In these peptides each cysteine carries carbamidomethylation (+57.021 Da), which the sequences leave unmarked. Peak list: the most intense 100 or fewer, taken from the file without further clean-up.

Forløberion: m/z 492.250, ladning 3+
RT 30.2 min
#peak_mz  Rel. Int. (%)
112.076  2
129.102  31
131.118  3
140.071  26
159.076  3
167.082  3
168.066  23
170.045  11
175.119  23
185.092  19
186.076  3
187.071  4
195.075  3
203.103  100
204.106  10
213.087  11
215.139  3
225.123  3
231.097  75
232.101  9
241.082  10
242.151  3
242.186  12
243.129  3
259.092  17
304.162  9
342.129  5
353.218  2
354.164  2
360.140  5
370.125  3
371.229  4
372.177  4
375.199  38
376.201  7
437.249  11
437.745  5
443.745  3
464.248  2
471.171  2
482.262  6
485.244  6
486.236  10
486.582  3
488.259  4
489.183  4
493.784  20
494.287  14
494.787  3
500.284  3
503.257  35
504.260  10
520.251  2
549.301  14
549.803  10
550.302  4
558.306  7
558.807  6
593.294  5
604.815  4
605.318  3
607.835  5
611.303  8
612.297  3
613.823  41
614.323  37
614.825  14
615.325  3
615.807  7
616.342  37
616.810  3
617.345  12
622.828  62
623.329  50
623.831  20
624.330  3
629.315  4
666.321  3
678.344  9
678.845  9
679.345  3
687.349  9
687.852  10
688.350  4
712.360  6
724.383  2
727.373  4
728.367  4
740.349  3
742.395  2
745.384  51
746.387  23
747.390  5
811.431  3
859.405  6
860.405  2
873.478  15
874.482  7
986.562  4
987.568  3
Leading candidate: TQ[+0.9840]EELKELQAER (99%)
Modified residues: deamidation on Q2
Cleavages seen: 11 of 11
Protein: Cingulin (CGN, Q9P2M7)
Protein positions: 637-648
Species: Homo sapiens
Measured neutral mass: 1473.728 Da
Residues whose order the peaks leave open: none
Peak labels: 175.12: y1+, 203.10: a2+, 204.11: a2+ isotope, 213.09: b2-H2O+, 231.10: b2+, 232.10: b2+ isotope, 241.08: Q[+0.9840]E-H2O internal, 242.15: LQ internal, 242.19: LK internal, 243.13: y4-H2O++, 259.09: Q[+0.9840]E internal, 304.16: y2+, 342.13: b3-H2O+, 353.22: ELK-H2O internal, 354.16: EEL-H2O internal, 360.14: b3+, 371.23: ELK internal, 372.18: EEL internal, 375.20: y3+, 376.20: y3+ isotope, 471.17: b4-H2O+, 485.24: y4-H2O+, 489.18: b4+, 503.26: y4+, 504.26: y4+ isotope, 549.30: y9-H2O++, 549.80: y9-H2O++ isotope, 550.30: y9-H2O++ 2nd isotope, 558.31: y9++, 558.81: y9++ isotope, 613.82: y10-H2O++, 614.32: y10-H2O++ isotope, 614.83: y10-H2O++ 2nd isotope, 615.33: y10-H2O++ 3rd isotope, 616.34: y5+, 617.35: y5+ isotope, 622.83: y10++, 623.33: y10++ isotope, 623.83: y10++ 2nd isotope, 624.33: y10++ 3rd isotope, 678.34: y11-H2O++, 678.85: y11-H2O++ isotope, 679.35: y11-H2O++ 2nd isotope, 687.35: y11++, 687.85: y11++ isotope, 688.35: y11++ 2nd isotope, 727.37: y6-H2O+, 745.38: y6+, 746.39: y6+ isotope, 747.39: y6+ 2nd isotope, 859.41: b7+, 860.41: b7+ isotope, 873.48: y7+, 874.48: y7+ isotope, 986.56: y8+, 987.57: y8+ isotope

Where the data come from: The sample was prepared from Homo sapiens. Proteins were cut into peptides with trypsin. Fragmentation technique: HCD.